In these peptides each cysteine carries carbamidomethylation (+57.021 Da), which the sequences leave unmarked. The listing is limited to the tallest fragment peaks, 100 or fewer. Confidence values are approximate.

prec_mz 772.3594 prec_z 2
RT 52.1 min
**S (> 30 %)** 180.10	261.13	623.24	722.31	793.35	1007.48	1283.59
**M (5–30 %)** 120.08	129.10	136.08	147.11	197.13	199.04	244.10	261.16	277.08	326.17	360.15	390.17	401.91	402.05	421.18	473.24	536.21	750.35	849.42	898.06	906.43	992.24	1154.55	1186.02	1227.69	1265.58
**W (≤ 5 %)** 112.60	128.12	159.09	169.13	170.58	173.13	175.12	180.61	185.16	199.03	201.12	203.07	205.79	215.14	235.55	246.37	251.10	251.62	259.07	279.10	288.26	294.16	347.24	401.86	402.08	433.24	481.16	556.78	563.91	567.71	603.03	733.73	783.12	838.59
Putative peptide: LM[Oxidation]EFTLAVSDCNK
ID confidence: 0.99
Intensity explained: 62%
Backbone bonds with an ion: 11 of 12
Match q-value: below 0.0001
Protein's organism: Schistosoma mansoni
Fragment annotation:
* 147.11 = y1
* 261.16 = y2
* 421.18 = y3
* 536.21 = y4
* 623.24 = y5
* 722.31 = y6
* 793.35 = y7
* 906.43 = y8
* 1007.48 = y9
* 1154.55 = y10
* 1283.59 = y11
* 261.13 = b2
* 390.17 = b3
* 129.10 = y1-H2O
* 1265.58 = y11-H2O
* 197.13 = b2-CH4SO
* 326.17 = b3-CH4SO
* 473.24 = b4-CH4SO
* 203.07 = internal-SD
* 215.14 = internal-TL
* 259.07 = internal-M[Oxidation]E-H2O
* 277.08 = internal-M[Oxidation]E
* 433.24 = internal-FTLA
* 120.08 = immonium F

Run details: Sample species: Schistosoma mansoni. The sample: material: esophageal fragment of adult worm; time: adult, 45 days after mouse infection. The enzyme used for digestion was trypsin. MS instrument: Q Exactive HF.